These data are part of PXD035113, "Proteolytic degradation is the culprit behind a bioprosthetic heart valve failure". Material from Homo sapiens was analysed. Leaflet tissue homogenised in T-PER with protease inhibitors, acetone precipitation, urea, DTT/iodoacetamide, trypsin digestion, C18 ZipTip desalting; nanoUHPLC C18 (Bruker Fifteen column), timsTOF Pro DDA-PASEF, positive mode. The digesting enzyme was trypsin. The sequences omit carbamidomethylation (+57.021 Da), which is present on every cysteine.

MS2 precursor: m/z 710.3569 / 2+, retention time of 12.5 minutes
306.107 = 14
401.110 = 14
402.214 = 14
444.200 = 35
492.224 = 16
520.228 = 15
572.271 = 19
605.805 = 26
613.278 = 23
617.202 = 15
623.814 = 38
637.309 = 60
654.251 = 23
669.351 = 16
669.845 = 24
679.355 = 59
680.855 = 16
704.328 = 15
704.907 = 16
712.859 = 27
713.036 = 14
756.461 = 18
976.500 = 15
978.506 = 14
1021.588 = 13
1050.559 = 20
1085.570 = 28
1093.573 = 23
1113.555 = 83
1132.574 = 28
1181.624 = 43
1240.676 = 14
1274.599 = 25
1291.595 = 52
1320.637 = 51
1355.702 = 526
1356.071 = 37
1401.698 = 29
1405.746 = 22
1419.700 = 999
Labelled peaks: 444.200 = y3, 637.309 = b10 2+, 976.500 = b8, 1085.570 = a9, 1113.555 = b9, 1419.700 = prec
Ranking:
  RLGM(ox)FNIQHCK, highly likely, 90%
Theoretical neutral mass: 1418.6911 Da; Share of listed intensity explained: 48%; Backbone bonds with an ion: 3 of 10; Species: Homo sapiens; Residues whose order the peaks leave open: R1-Q8